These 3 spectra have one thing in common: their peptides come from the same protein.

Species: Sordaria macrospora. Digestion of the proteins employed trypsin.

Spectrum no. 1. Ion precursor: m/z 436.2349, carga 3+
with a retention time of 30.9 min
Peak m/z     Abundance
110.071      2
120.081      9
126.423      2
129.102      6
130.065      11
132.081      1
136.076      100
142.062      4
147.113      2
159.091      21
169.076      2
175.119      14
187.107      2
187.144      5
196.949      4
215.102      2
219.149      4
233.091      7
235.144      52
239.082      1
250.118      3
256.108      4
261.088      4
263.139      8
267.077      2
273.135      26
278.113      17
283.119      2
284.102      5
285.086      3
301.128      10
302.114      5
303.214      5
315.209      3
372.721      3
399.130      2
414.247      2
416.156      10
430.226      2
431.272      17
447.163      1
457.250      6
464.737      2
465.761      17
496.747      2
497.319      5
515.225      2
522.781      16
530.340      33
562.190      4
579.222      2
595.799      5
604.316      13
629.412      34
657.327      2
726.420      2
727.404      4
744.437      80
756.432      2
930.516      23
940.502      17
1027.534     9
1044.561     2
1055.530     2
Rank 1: VYNWDVVQKR [0.99]
Peak labels:
136.08	imm(Y)
159.09	imm(W)
175.12	y1
187.11	int(DV-CO)
215.10	int(DV)
235.14	a2
250.12	int(YN-CO)
263.14	b2
273.14	int(NW-CO)
278.11	int(YN)
301.13	int(NW)
302.11	int(WD)
303.21	y2
315.21	y5^2+
372.72	y6^2+
414.25	y3-NH3
416.16	int(NWD)
430.23	precursor-H2O^3+
431.27	y3
457.25	y7-NH3^2+
465.76	y7^2+
515.23	int(NWDV)
522.78	y8^2+
530.34	y4
579.22	int(YNWD)
595.80	y9-NH3^2+
604.32	y9^2+
629.41	y5
726.42	y6-H2O
727.40	y6-NH3
744.44	y6
930.52	y7
1027.53	y8-NH3
1044.56	y8

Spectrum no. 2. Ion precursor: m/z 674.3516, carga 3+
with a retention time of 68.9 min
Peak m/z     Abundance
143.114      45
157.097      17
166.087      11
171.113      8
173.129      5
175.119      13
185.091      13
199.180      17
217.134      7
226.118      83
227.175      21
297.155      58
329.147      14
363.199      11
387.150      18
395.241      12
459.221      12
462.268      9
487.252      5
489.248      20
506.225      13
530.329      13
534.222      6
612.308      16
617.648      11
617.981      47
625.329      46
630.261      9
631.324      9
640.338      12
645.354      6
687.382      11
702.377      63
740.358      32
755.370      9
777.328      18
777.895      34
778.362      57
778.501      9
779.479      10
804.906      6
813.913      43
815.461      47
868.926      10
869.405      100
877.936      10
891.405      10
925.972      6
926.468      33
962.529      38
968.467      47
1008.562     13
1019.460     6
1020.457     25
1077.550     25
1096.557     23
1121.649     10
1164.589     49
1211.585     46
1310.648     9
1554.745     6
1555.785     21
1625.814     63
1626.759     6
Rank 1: GIPQAPFVDKVEDYVTSR [0.99]
Peak labels:
171.11	b2
175.12	y1
297.16	int(PQA)
363.20	y3
459.22	int(PFVD)
462.27	y4
617.65	y16^3+
625.33	y5
740.36	y6
777.90	y13^2+
804.91	y14-NH3^2+
868.93	y15-NH3^2+
869.41	y7
925.97	y16^2+
968.47	y8
1096.56	y9
1211.59	y10
1310.65	y11
1625.81	y14
Apparently also in the isolation window: SPSDFLGDELLR, charge 2, m/z 674.84; its peaks: b2 185.09, b4 387.15, y4 530.33, b5 534.22, y5 645.35, y6 702.38, y7 815.46, y8 962.53, y9 1077.55, y10 1164.59

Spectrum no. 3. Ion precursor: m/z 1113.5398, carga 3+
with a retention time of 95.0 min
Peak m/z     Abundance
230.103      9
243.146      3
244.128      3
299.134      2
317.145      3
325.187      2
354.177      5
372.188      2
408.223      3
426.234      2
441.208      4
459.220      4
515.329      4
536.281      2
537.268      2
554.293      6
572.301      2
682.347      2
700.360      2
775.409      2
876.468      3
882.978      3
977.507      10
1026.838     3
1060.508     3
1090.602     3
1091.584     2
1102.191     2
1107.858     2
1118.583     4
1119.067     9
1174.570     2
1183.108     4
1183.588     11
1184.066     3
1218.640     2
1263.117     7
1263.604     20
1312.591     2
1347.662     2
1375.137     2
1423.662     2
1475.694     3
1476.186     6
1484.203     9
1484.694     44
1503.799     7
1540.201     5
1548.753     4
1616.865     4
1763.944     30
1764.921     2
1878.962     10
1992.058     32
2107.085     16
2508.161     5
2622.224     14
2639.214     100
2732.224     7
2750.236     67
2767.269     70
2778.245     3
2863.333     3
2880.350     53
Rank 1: AATQSLQNC[+57.0215]EEDLDFLREQITTMEVAVAR [0.99]
Peak labels:
244.13	b3
299.13	int(TQS-H2O)
317.15	int(TQS)
354.18	b4-H2O
372.19	b4
441.21	b5-H2O
459.22	b5
515.33	y5
554.29	b6-H2O
572.30	b6
682.35	b7-H2O
700.36	b7
775.41	y7
876.47	y8
977.51	y9
1090.60	y10
1107.86	precursor-NH3^3+
1118.58	y19^2+
1174.57	y20-NH3^2+
1183.11	y20^2+
1218.64	y11
1263.12	y21^2+
1375.14	y23-H2O^2+
1475.69	y25-NH3^2+
1476.19	y25-NH3^2+ iso1
1484.20	y25^2+
1503.80	y13
1616.87	y14
1763.94	y15
1878.96	y16
1992.06	y17
2107.09	y18
2508.16	y21-NH3
2622.22	y22-NH3
2639.21	y22
2750.24	y23-NH3
2767.27	y23
2863.33	y24-NH3
2880.35	y24

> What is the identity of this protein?
Prefoldin subunit 3 (SMACR_03704, A0A8S9A2M7).

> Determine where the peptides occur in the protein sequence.
GIPQAPFVDKVEDYVTSR (25-42), AATQSLQNCEEDLDFLREQITTMEVAVAR (149-177), VYNWDVVQKR (178-187).

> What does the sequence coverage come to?
Covered: 57 of 207 residues = 28%.